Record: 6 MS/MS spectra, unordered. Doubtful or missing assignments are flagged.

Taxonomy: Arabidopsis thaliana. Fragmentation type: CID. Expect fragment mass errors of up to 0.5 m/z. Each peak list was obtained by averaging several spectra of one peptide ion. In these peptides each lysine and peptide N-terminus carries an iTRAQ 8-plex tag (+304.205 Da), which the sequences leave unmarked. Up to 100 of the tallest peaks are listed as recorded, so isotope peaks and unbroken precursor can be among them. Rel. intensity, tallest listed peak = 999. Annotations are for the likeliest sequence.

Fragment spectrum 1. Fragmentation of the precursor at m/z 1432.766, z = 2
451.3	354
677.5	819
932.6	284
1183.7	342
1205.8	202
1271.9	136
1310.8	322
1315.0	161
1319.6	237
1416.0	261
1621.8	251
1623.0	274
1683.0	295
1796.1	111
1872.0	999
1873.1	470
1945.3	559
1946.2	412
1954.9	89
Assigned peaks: 451.3 = y1 +K, 1205.8 = y8, 1683.0 = y13, 1796.1 = y14 +L, 932.6 = b6, 1310.8 = b10, 1872.0 = b15, 1954.9 = b16-H2O, 677.5 = a4, 1873.1 = b15 isotope
Shortlist:
1. AEEAINHLGADSFLVTTDPQK, high, 90%
Mods: only the fixed ones | Calculated monoisotopic mass: 2863.5177 Da | Source protein: Probable cinnamyl alcohol dehydrogenase 9 (CAD9, P42734) | Protein's organism: Arabidopsis thaliana

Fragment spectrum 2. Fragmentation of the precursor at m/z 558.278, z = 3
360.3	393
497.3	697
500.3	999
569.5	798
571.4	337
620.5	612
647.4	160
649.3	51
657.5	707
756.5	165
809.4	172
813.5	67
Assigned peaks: 360.3 = y3 +ANR, 620.5 = y13++, 657.5 = b11++, 756.5 = y9-H2O, 569.5 = b9-H2O++ or a2
Shortlist:
1. EYSNTGAGAGTANR, low, 60%
2. something else, low, 40%

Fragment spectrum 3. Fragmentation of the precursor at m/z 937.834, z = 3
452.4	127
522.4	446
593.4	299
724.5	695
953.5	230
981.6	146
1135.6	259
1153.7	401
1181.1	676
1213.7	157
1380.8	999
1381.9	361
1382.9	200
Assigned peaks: 522.4 = y2 +AK, 593.4 = y3 +A, 724.5 = y4 +M, 1213.7 = y8, 953.5 = b6, 1153.7 = b8 +SI, 1380.8 = b11 +GGL, 1181.1 = b20++, 1135.6 = b8-H2O, 1381.9 = b11 isotope
Shortlist:
1. AELFTSSIGGLSMNDFIMAAK, high, 90%
Mods: only the fixed ones | Calculated monoisotopic mass: 2810.4808 Da | Source protein: Probable pterin-4-alpha-carbinolamine dehydratase, chloroplastic (ATP1, Q9LU63) | Protein's organism: Arabidopsis thaliana

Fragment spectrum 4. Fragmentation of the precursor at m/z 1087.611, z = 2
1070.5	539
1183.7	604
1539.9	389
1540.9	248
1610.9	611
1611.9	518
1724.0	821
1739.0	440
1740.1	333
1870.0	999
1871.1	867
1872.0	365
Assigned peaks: 1539.9 = y10, 1739.0 = y12 +AQ, 1610.9 = b11, 1724.0 = b12 +L, 1540.9 = y10 isotope, 1611.9 = b11 isotope, 1740.1 = y12 isotope
Shortlist:
1. MAQYAAELWELLK, high, 90%
Mods: only the fixed ones | Calculated monoisotopic mass: 2173.2067 Da | Source protein: Ferredoxin--NADP reductase, leaf isozyme 2, chloroplastic (LFNR2, Q8W493) | Protein's organism: Arabidopsis thaliana

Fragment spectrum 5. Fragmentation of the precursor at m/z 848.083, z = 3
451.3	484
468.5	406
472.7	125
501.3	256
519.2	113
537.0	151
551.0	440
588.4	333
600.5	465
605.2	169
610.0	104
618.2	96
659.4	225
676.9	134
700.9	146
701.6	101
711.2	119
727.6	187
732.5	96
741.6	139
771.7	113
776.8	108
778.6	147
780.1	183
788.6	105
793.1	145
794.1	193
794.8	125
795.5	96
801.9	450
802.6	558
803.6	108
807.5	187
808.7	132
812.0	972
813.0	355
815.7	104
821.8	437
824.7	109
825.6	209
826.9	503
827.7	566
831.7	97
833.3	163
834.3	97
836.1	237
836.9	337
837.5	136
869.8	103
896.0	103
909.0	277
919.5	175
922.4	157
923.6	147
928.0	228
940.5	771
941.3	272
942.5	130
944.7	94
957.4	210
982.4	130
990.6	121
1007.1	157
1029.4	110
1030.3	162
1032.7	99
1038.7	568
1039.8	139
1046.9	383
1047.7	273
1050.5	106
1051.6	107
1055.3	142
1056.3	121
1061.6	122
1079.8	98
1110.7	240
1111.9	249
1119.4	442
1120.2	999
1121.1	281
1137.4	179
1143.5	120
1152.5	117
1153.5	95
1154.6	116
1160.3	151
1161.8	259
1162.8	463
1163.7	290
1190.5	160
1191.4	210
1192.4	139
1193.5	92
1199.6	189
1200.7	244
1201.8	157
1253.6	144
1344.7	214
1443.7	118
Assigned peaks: 451.3 = y1 +K, 588.4 = y2 +H, 659.4 = y3 +A, 788.6 = y4 +E, 919.5 = y5 +M, 990.6 = y6 +A, 1061.6 = y7 +A, 1190.5 = y8 +E, 801.9 = y12++, 468.5 = b1 +Y, 940.5 = b5, 1253.6 = b8 +PSE, 676.9 = b9++ +V, 741.6 = b10++ +E, 1046.9 = b16++, 922.4 = b5-H2O, 941.3 = b5 isotope
Shortlist:
1. YNENDPSEVEAAMEAHK, very high, 99%
Mods: only the fixed ones | Calculated monoisotopic mass: 2541.2267 Da

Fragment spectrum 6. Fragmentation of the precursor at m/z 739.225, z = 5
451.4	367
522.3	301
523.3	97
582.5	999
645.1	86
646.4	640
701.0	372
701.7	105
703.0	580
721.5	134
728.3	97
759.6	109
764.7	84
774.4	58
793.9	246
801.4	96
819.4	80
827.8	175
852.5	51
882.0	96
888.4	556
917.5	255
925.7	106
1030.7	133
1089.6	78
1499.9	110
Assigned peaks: 451.4 = y1 +K, 582.5 = y8++, 646.4 = y9++ +Q, 703.0 = y10++ +L, 759.6 = y11++ +L, 917.5 = b6, 1030.7 = b7 +L, 701.0 = b11++, 1499.9 = b12 +V, 774.4 = y5-NH3
Shortlist:
1. ILLESGLGEALVSSGLSDELLQPQFGIGLK, high, 90%
Mods: only the fixed ones | Calculated monoisotopic mass: 3691.0909 Da | Source protein: Presequence protease 1, chloroplastic/mitochondrial (PREP1, Q9LJL3) | Protein's organism: Arabidopsis thaliana